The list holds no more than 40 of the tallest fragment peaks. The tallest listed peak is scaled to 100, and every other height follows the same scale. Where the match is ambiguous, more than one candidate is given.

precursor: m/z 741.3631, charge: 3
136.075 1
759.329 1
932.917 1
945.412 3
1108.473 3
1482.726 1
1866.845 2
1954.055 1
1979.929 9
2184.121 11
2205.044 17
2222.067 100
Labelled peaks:
| m/z | ion |
|---|---|
| 1866.85 | y16 |
| 1979.93 | y17 +L |
| 2222.07 | precursor |
Best candidate: NKLNDLEDALQQAKEDLAR plus a calcium ion in place of two protons (+37.947 Da), site not determined
Posterior probability: 40%
Other possibilities: none of these (60%)
Precursor neutral mass: 2221.067 Da

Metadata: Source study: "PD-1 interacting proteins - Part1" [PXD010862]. Organism(s): Mus musculus. Sample details: material: CD4+ effector T cells; extract: Strep-Tactin affinity purification of PD-1 complexes. The peptides result from digestion with trypsin. The data come from Orbitrap Fusion Lumos. Peaks come from MaxQuant's processed lists, in which most multiply charged fragments are given as 1+.